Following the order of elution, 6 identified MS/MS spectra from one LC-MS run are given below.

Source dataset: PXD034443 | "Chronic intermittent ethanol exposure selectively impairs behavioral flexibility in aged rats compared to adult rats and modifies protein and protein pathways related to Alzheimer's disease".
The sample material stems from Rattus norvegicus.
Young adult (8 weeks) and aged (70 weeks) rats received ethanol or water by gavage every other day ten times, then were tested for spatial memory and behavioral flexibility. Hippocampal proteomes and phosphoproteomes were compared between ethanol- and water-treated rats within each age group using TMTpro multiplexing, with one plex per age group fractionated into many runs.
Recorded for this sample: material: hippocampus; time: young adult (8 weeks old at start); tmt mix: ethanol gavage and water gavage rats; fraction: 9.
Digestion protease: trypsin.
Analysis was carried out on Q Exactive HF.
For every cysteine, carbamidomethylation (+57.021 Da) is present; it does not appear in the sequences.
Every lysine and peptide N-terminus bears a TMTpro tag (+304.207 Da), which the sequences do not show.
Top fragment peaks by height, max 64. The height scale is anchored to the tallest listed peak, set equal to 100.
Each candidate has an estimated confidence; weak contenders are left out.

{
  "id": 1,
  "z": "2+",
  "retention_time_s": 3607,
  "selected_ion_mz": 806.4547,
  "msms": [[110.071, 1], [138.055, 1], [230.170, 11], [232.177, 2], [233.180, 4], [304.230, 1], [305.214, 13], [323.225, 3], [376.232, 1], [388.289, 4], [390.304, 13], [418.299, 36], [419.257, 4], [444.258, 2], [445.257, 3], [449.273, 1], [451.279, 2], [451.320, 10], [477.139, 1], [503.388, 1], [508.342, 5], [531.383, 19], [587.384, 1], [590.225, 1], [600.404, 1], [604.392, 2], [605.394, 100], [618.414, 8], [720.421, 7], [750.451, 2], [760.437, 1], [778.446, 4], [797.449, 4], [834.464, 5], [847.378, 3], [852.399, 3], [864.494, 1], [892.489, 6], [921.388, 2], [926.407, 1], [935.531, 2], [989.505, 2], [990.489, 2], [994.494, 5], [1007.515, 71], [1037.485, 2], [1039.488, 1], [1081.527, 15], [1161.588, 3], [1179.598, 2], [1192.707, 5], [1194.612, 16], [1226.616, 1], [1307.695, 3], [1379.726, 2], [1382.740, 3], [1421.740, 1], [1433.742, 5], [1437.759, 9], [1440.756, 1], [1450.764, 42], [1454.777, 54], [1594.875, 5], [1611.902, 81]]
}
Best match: ILSCNDPGK
Confidence: 99%
Precursor mass error: +0.1 ppm
Identified fragments:
305.214	whole tag
390.304	a1
418.299	b1
451.320	y1
477.139	int SCND
503.388	a2
508.342	y2
531.383	b2
587.384	y3-H2O
600.404	b3-H2O
605.394	y3
618.414	b3
720.421	y4
750.451	a4
760.437	b4-H2O
778.446	b4
797.449	precursor-H2O^2+
834.464	y5
864.494	a5
892.489	b5
989.505	b6-H2O
990.489	b6-NH3
994.494	y6
1007.515	b6
1081.527	y7
1161.588	b8
1194.612	y8
1611.902	precursor

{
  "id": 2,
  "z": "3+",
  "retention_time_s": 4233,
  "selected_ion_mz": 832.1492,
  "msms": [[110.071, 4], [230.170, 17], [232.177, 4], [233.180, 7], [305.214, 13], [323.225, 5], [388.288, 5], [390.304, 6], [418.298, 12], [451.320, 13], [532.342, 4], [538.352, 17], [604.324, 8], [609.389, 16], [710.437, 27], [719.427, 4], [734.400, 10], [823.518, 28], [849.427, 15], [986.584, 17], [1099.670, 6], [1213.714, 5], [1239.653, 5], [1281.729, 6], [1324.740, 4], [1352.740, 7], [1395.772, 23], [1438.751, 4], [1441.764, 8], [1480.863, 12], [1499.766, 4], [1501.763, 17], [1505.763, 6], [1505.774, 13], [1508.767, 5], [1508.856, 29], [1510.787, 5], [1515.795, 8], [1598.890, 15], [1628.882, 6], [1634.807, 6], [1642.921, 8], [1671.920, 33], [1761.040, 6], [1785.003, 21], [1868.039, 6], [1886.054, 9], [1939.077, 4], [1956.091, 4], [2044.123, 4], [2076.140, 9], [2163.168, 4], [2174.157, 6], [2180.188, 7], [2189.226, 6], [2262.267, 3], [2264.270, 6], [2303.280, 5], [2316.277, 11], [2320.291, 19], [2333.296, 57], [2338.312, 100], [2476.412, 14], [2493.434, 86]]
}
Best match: INSDDKNLYLTASK
Confidence: 99%
Precursor mass error: -0.1 ppm
Identified fragments:
305.214	whole tag
390.304	a1
418.298	b1
451.320	y1
532.342	b2
538.352	y2
609.389	y3
710.437	y4
734.400	b4
823.518	y5
849.427	b5
986.584	y6
1099.670	y7
1213.714	y8
1281.729	b6
1395.772	b7
1480.863	a8
1508.856	b8
1671.920	b9
1761.040	y10
1785.003	b10
1868.039	b11-H2O
1886.054	b11
1939.077	b12-H2O
2044.123	b13

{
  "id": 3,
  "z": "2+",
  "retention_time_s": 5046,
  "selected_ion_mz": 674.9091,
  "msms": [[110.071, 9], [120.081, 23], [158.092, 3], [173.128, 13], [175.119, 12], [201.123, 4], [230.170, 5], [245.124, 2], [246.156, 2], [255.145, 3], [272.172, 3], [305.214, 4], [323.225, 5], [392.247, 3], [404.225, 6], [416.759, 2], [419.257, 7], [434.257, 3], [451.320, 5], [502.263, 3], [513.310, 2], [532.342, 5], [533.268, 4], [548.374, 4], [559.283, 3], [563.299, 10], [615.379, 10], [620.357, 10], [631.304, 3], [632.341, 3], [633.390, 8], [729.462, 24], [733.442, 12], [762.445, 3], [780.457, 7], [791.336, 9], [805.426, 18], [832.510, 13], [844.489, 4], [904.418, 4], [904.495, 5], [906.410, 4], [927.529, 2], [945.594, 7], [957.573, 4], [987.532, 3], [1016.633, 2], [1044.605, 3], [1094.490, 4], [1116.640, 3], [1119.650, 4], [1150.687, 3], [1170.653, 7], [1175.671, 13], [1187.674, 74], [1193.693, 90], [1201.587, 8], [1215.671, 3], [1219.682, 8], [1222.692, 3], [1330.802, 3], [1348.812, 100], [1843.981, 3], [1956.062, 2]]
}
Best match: SIDLVLAASR
Confidence: 99%
Precursor mass error: -0.7 ppm
Identified fragments:
158.092	y1-NH3
175.119	y1
245.124	y2-NH3
305.214	whole tag
392.247	b1
404.225	y4
620.357	b3
729.462	y7
733.442	b4
832.510	b5
844.489	y8
945.594	b6
957.573	y9
1016.633	b7
1348.812	precursor

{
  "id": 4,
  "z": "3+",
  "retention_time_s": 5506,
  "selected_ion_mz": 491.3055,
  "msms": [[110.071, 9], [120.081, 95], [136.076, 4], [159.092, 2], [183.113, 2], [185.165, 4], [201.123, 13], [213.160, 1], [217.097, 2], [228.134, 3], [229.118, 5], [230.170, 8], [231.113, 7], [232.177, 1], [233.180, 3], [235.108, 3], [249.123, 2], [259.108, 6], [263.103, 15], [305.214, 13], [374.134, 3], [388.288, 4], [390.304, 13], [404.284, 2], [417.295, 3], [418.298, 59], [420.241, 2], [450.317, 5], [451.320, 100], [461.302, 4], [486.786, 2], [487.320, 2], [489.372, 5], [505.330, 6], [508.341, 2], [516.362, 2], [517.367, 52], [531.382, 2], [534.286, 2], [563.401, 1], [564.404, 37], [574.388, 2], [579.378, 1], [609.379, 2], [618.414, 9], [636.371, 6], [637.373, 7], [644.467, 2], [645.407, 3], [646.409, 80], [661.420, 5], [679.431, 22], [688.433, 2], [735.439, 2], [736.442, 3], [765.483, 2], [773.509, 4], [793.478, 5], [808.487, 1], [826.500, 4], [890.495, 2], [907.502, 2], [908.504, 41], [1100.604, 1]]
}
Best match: LVEFDLK
Confidence: 99%
Precursor mass error: +0.2 ppm
Identified fragments:
120.081	imm. F
201.123	int VE-CO
229.118	int VE
235.108	int FD-CO
263.103	int FD
305.214	whole tag
390.304	a1
418.298	b1
451.320	y1
489.372	a2
517.367	b2
564.404	y2
618.414	a3
646.409	b3
661.420	y3-H2O
679.431	y3
765.483	a4
793.478	b4
808.487	y4-H2O
826.500	y4
890.495	b5-H2O
908.504	b5

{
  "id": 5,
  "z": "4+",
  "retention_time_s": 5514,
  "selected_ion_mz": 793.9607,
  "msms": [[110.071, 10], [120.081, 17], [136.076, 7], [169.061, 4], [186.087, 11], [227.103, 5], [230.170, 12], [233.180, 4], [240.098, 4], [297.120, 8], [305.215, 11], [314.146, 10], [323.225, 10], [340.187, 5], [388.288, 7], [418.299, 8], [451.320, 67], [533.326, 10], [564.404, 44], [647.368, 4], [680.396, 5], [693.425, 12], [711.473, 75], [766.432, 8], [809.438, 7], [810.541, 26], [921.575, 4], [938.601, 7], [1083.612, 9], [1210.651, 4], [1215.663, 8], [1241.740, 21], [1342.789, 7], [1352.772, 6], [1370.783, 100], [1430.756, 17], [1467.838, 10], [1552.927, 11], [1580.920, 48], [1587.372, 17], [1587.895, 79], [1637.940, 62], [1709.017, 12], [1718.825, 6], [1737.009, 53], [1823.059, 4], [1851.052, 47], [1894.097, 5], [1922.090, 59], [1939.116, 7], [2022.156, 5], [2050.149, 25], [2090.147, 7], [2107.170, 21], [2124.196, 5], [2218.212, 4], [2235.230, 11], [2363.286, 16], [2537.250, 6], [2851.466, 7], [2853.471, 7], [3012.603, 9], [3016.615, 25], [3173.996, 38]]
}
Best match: IDFEKEPLGVNAQGQQVFLK
Confidence: 99%
Precursor mass error: +0.7 ppm
Identified fragments:
120.081	imm. F
186.087	int NA
227.103	int EP
305.215	whole tag
314.146	int NAQ
340.187	int EPL
418.299	b1
451.320	y1
533.326	b2
564.404	y2
680.396	b3
711.473	y3
809.438	b4
810.541	y4
921.575	y5-NH3
938.601	y5
1241.740	b5
1342.789	a6
1352.772	b6-H2O
1370.783	b6
1467.838	b7
1552.927	a8
1580.920	b8
1637.940	b9
1709.017	a10
1737.009	b10
1823.059	a11
1851.052	b11
1894.097	a12
1922.090	b12
2022.156	a13
2050.149	b13
2090.147	b14-NH3
2107.170	b14
2218.212	b15-NH3
2235.230	b15
2363.286	b16

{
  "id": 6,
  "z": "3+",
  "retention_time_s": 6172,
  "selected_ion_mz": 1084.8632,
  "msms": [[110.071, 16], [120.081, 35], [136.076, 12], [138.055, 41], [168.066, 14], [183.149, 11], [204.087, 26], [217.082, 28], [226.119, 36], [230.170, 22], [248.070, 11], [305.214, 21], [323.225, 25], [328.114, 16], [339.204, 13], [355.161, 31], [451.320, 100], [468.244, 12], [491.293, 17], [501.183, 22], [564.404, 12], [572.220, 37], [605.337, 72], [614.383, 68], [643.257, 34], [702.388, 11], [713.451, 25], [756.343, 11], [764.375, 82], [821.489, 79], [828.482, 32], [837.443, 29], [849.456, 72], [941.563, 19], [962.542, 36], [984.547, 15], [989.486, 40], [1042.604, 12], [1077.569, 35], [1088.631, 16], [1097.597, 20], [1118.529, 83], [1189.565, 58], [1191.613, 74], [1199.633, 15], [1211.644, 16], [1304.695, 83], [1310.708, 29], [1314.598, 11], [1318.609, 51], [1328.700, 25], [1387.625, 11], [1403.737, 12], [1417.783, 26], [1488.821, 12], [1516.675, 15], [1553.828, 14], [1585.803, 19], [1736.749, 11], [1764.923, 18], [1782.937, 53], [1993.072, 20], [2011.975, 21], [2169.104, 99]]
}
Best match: TENDPQEAESEMALDAEFLDVYK
Confidence: 99%
Precursor mass error: +0.0 ppm
Identified fragments:
120.081	imm. F
136.076	imm. Y
305.214	whole tag
355.161	int PQE
451.320	y1
614.383	y2
713.451	y3
764.375	b4
828.482	y4
941.563	y5
989.486	b6
1088.631	y6
1118.529	b7
1189.565	b8
1318.609	b9
1387.625	b10-H2O
1403.737	y9
1516.675	b11-H2O
1736.749	b13